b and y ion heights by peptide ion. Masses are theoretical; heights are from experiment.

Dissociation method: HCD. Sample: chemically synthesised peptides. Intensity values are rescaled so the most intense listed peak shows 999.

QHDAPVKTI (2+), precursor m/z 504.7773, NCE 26
{132.10, 109} y(1)
{233.15, 999} y(2)
{266.12, 224} b(2)
{361.24, 349} y(3)
{381.15, 103} b(3)
{388.71, 30} b(7) 2+
{439.23, 277} b(8) 2+
{440.75, 170} y(8) 2+
{452.19, 182} b(4)
{460.31, 31} y(4)
{549.24, 20} b(5)
{557.37, 530} y(5)
{628.40, 246} y(6)
{648.31, 353} b(6)
{743.43, 413} y(7)
{776.40, 235} b(7)

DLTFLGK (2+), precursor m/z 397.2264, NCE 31
{147.11, 192} y(1)
{204.13, 999} y(2)
{229.12, 255} b(2)
{232.65, 8} y(4) 2+
{283.17, 6} y(5) 2+
{317.22, 805} y(3)
{330.17, 36} b(3)
{464.29, 332} y(4)
{565.33, 762} y(5)
{647.34, 2} b(6)
{678.42, 11} y(6)

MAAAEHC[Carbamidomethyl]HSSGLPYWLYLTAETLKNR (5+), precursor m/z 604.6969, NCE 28
{175.12, 12} y(1)
{203.08, 14} b(2)
{274.12, 13} b(3)
{289.16, 19} y(2)
{316.20, 5} y(5) 2+
{345.16, 3} b(4)
{349.20, 4} y(9) 3+
{380.72, 12} y(6) 2+
{403.56, 22} y(10) 3+
{416.24, 62} y(7) 2+
{417.26, 31} y(3)
{441.25, 16} y(11) 3+
{450.53, 10} b(13) 3+
{454.68, 5} b(8) 2+
{466.76, 298} y(8) 2+
{474.20, 4} b(5)
{498.19, 5} b(9) 2+
{503.28, 13} y(12) 3+
{523.30, 344} y(9) 2+
{530.34, 23} y(4)
{541.71, 4} b(10) 2+
{566.91, 21} b(15) 3+
{570.22, 87} b(11) 2+
{589.99, 34} y(14) 3+
{604.84, 999} y(10) 2+
{611.26, 4} b(6)
{626.76, 350} b(12) 2+
{631.39, 52} y(5)
{661.38, 294} y(11) 2+
{675.29, 118} b(13) 2+
{754.42, 79} y(12) 2+
{756.82, 359} b(14) 2+
{760.43, 50} y(6)
{831.47, 57} y(7)
{849.86, 122} b(15) 2+
{884.48, 11} y(14) 2+
{906.40, 41} b(16) 2+
{908.35, 7} b(8)
{932.52, 82} y(8)
{987.93, 5} b(17) 2+
{1045.60, 21} y(9)
{1208.66, 8} y(10)
{1252.52, 59} b(12)
{1512.64, 6} b(14)

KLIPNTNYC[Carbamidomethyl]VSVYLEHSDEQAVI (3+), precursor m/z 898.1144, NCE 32
{132.10, 245} y(1)
{231.17, 469} y(2)
{242.19, 129} b(2)
{355.27, 999} b(3)
{472.76, 81} b(8) 2+
{602.31, 104} b(10) 2+
{645.83, 92} b(11) 2+
{781.46, 83} b(7)
{897.96, 381} b(15) 2+
{944.52, 171} b(8)
{1010.00, 118} b(17) 2+
{1067.52, 147} b(18) 2+
{1132.04, 511} b(19) 2+
{1140.55, 204} y(10)
{1196.07, 336} b(20) 2+
{1203.62, 130} b(10)
{1231.59, 279} b(21) 2+

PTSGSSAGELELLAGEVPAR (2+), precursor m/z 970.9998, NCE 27
{175.12, 176} y(1)
{343.16, 296} b(4)
{343.21, 999} y(3)
{430.19, 270} b(5)
{442.28, 401} y(4)
{588.26, 238} b(7)
{628.34, 803} y(6)
{699.38, 801} y(7)
{812.46, 477} y(8)
{925.55, 378} y(9)
{1054.59, 306} y(10)
{1129.54, 251} b(12)
{1167.67, 329} y(11)
{1353.74, 540} y(13)
{1424.77, 296} y(14)
{1511.81, 240} y(15)
{1598.79, 232} b(17)

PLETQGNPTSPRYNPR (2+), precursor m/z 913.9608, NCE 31
{175.12, 188} y(1)
{211.14, 203} b(2)
{272.17, 314} y(2)
{340.19, 364} b(3)
{386.21, 74} y(3)
{441.23, 204} b(4)
{544.29, 307} y(9) 2+
{549.28, 167} y(4)
{569.29, 163} b(5)
{601.31, 95} y(10) 2+
{626.31, 70} b(6)
{629.82, 136} y(11) 2+
{740.36, 243} b(7)
{744.37, 999} y(13) 2+
{802.43, 109} y(6)
{808.89, 204} y(14) 2+
{865.43, 288} y(15) 2+
{1025.49, 81} b(10)
{1087.56, 245} y(9)
{1258.63, 147} y(11)
{1278.64, 106} b(12)

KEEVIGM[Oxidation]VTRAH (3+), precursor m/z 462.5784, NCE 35
{156.08, 484} y(1)
{227.11, 108} y(2)
{242.63, 59} y(4) 2+
{258.14, 102} b(2)
{292.17, 135} y(5) 2+
{300.17, 12} b(5) 2+
{328.68, 31} b(6) 2+
{365.69, 111} y(6) 2+
{383.21, 155} y(3)
{387.19, 87} b(3)
{394.20, 240} y(7) 2+
{450.74, 163} y(8) 2+
{451.74, 15} b(8) 2+
{484.26, 999} y(4)
{486.26, 403} b(4)
{500.27, 82} y(9) 2+
{564.80, 39} y(10) 2+
{580.31, 69} b(10) 2+
{583.33, 719} y(5)
{599.34, 72} b(5)
{615.83, 22} b(11) 2+
{629.32, 56} y(11) 2+
{656.36, 299} b(6)
{730.37, 80} y(6)
{787.39, 477} y(7)
{803.40, 57} b(7)
{900.47, 117} y(8)
{902.47, 24} b(8)
{999.54, 21} y(9)

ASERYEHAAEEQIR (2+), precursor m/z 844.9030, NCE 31
{175.12, 514} y(1)
{288.20, 63} y(2)
{416.26, 333} y(3)
{444.22, 296} b(4)
{472.71, 50} b(8) 2+
{477.24, 43} y(8) 2+
{508.23, 44} b(9) 2+
{545.30, 479} y(4)
{572.75, 116} b(10) 2+
{607.28, 48} b(5)
{623.30, 57} y(10) 2+
{637.28, 163} b(11) 2+
{674.35, 93} y(5)
{701.35, 999} y(11) 2+
{736.33, 542} b(6)
{745.38, 215} y(6)
{757.85, 195} b(13) 2+
{765.87, 100} y(12) 2+
{816.42, 316} y(7)
{873.38, 125} b(7)
{944.42, 96} b(8)
{953.48, 548} y(8)
{1015.46, 115} b(9)
{1082.52, 173} y(9)
{1144.50, 305} b(10)
{1245.59, 361} y(10)
{1273.54, 265} b(11)
{1401.60, 88} b(12)

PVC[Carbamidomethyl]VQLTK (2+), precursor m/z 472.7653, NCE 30
{147.11, 152} y(1)
{197.13, 349} b(2)
{248.16, 149} y(2)
{357.16, 141} b(3)
{361.24, 91} y(3)
{374.70, 16} y(6) 2+
{424.24, 32} y(7) 2+
{456.23, 70} b(4)
{489.30, 104} y(4)
{584.29, 128} b(5)
{588.37, 154} y(5)
{697.37, 59} b(6)
{748.40, 999} y(6)
{798.42, 21} b(7)
{847.47, 412} y(7)

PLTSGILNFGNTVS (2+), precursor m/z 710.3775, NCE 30
{106.05, 155} y(1)
{205.12, 305} y(2)
{211.14, 769} b(2)
{312.19, 460} b(3)
{399.22, 164} b(4)
{456.25, 325} b(5)
{569.33, 999} b(6)
{624.30, 78} y(6)
{682.41, 451} b(7)
{796.46, 461} b(8)
{943.52, 273} b(9)
{1000.55, 186} b(10)
{1114.59, 191} b(11)
{1215.64, 258} b(12)

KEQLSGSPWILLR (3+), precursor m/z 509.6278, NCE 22
{175.12, 27} y(1)
{201.15, 5} y(3) 2+
{257.69, 68} y(4) 2+
{258.14, 5} b(2)
{288.20, 100} y(2)
{293.66, 15} b(5) 2+
{322.17, 5} b(6) 2+
{350.73, 4} y(5) 2+
{365.69, 56} b(7) 2+
{386.20, 15} b(3)
{399.26, 999} y(6) 2+
{401.29, 383} y(3)
{414.22, 52} b(8) 2+
{442.77, 33} y(7) 2+
{471.28, 4} y(8) 2+
{499.29, 42} b(4)
{507.26, 97} b(9) 2+
{514.37, 444} y(4)
{514.80, 5} y(9) 2+
{563.80, 56} b(10) 2+
{571.34, 1} y(10) 2+
{586.32, 26} b(5)
{620.34, 17} b(11) 2+
{643.34, 76} b(6)
{676.88, 1} b(12) 2+
{700.45, 182} y(5)
{730.37, 456} b(7)
{797.50, 174} y(6)
{827.43, 24} b(8)
{941.56, 12} y(8)
{1013.51, 136} b(9)
{1028.59, 2} y(9)
{1126.59, 15} b(10)

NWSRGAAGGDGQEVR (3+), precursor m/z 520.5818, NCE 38
{175.12, 385} y(1)
{202.12, 8} y(3) 2+
{266.15, 15} y(4) 2+
{274.19, 599} y(2)
{294.66, 15} y(5) 2+
{301.13, 47} b(2)
{352.17, 8} y(6) 2+
{400.69, 10} b(8) 2+
{403.23, 375} y(3)
{409.19, 11} y(8) 2+
{531.29, 153} y(4)
{544.26, 24} b(4)
{586.79, 35} y(12) 2+
{588.31, 835} y(5)
{630.31, 999} y(13) 2+
{672.32, 274} b(6)
{703.34, 201} y(6)
{723.35, 237} y(14) 2+
{743.36, 102} b(7)
{760.36, 172} y(7)
{800.38, 90} b(8)
{817.38, 340} y(8)
{857.40, 49} b(9)
{888.42, 105} y(9)
{959.45, 35} y(10)
{972.43, 40} b(10)
{1016.48, 92} y(11)
{1029.45, 13} b(11)

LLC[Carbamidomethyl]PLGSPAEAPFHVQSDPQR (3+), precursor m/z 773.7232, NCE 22
{175.12, 8} y(1)
{227.18, 123} b(2)
{387.21, 721} b(3)
{400.23, 159} y(3)
{483.74, 7} y(8) 2+
{484.26, 18} b(4)
{597.34, 56} b(5)
{602.29, 10} y(5)
{605.80, 26} y(10) 2+
{641.32, 51} y(11) 2+
{654.36, 28} b(6)
{705.84, 4} y(12) 2+
{730.35, 19} y(6)
{741.40, 57} b(7)
{745.88, 6} b(14) 2+
{789.89, 240} y(14) 2+
{795.41, 5} b(15) 2+
{829.42, 12} y(7)
{833.40, 77} y(15) 2+
{861.91, 183} y(16) 2+
{918.46, 30} y(17) 2+
{960.47, 23} b(18) 2+
{966.98, 999} y(18) 2+
{1038.53, 13} b(10)
{1047.00, 107} y(19) 2+
{1109.57, 5} b(11)
{1210.60, 16} y(10)
{1281.63, 5} y(11)

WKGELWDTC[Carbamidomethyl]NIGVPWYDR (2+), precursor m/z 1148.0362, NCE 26
{175.12, 123} y(1)
{290.15, 41} y(2)
{315.18, 116} b(2)
{453.21, 56} y(3)
{501.25, 68} b(4)
{614.33, 105} b(5)
{639.29, 16} y(4)
{736.34, 999} y(5)
{800.41, 94} b(6)
{835.41, 50} y(6)
{892.43, 248} y(7)
{915.44, 178} b(7)
{1005.52, 42} y(8)
{1016.48, 47} b(8)
{1055.00, 54} y(17) 2+
{1119.56, 23} y(9)
{1176.51, 22} b(9)
{1279.59, 49} y(10)
{1380.64, 128} y(11)
{1403.64, 111} b(11)
{1495.66, 88} y(12)
{1559.73, 249} b(13)
{1681.74, 58} y(13)